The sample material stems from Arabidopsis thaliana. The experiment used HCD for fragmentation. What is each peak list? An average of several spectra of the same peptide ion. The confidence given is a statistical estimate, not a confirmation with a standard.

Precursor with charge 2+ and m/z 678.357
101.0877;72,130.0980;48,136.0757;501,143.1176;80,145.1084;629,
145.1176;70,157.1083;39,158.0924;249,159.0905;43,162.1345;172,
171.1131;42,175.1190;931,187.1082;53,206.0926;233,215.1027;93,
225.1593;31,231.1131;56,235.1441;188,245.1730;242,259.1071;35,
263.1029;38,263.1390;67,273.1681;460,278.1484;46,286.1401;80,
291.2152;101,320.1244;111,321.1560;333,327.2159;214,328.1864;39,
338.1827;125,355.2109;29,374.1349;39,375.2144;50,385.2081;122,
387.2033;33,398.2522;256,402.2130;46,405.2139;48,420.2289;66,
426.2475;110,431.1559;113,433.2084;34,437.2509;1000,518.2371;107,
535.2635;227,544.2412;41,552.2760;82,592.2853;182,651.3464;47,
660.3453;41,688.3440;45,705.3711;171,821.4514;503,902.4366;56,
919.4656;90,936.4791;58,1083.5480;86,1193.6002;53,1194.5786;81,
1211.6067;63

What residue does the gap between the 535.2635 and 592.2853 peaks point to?
For a gap of 57.0218, the match is glycine (G), with residue mass 57.0215.

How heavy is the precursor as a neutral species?
Multiplying (m/z − 1.00728) by 2 gives a neutral mass of 1354.699 Da.

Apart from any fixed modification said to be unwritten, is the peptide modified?
Yes, the peptide carries an iTRAQ 4-plex tag on the N-terminus.

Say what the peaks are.
136.08 Imm-Y
143.12 int. GL-CO
145.11 whole tag
157.11 y1-H2O
158.09 y1-NH3
171.11 int. GL
175.12 y1
187.11 int. VD-CO
215.10 int. VD
235.14 int. VY-CO
245.17 a1
263.10 int. FD
263.14 int. VY
273.17 b1
286.14 int. DGL
320.12 int. FDG
321.16 y2-NH3
328.19 int. LVD
338.18 y2
385.21 int. DGLV
433.21 int. FDGL
437.25 y3
518.24 b3-NH3
535.26 b3
552.28 y4
592.29 b4
651.35 y5
688.34 b5-NH3
705.37 b5
821.45 y7
902.44 b7-NH3
919.47 b7
936.48 y8
1083.55 y9

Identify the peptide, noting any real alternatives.
(+144.10)-QFDGLVDVYR
Probability correct: 99%
Alternative assignments: n/a

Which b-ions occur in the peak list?
b1, b3, b4, b5 and b7.